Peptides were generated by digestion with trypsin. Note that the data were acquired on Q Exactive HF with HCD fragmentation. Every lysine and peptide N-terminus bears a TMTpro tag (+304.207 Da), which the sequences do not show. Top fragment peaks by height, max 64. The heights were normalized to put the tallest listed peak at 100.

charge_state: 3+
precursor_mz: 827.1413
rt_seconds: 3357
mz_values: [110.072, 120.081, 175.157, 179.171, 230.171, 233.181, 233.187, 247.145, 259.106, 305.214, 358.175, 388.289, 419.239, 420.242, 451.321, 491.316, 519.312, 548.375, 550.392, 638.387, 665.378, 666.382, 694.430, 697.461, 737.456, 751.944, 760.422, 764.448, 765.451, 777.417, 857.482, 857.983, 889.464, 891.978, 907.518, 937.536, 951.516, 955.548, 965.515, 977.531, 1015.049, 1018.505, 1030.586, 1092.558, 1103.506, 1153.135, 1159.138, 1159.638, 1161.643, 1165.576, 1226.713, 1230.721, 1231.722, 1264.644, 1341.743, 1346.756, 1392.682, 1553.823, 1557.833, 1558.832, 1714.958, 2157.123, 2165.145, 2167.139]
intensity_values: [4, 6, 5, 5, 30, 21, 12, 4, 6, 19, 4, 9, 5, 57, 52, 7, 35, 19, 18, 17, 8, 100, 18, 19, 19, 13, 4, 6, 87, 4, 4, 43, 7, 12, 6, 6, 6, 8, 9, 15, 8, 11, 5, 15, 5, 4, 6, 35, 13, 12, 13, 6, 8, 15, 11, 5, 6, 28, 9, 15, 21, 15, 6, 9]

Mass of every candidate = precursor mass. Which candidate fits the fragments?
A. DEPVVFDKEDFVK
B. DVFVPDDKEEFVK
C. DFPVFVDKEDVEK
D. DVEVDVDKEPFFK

DVFVPDDKEEFVK (B). Ion matches (b and y): 8 for A, 19 for B, 4 for C and 5 for D.

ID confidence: secure
Peaks accounted for:
| m/z | ion |
|---|---|
| 451.321 | y1 +K |
| 550.392 | y2 +V |
| 697.461 | y3 +F |
| 955.548 | y5 +EE |
| 694.430 | y6++ +K |
| 751.944 | y7++ +D |
| 1714.958 | y9 +PD |
| 857.983 | y9++ |
| 907.518 | y10++ +V |
| 1030.586 | y12++ +VF |
| 420.242 | b1 +D |
| 519.312 | b2 +V |
| 666.382 | b3 +F |
| 765.451 | b4 +V |
| 977.531 | b6 +PD |
| 1092.558 | b7 +D |
| 891.978 | b10++ +KEE |
| 965.515 | b11++ +F |
| 1015.049 | b12++ +V |
| 937.536 | y5-H2O |
| 491.316 | a2 |
| 638.387 | a3 |
| 737.456 | a4 |
| 247.145 | int. VF |
| 760.422 | int. PDDK |
| 889.464 | int. PDDKE |
| 1018.505 | int. PDDKEE |
| 120.081 | imm F |
| 305.214 | tag ion |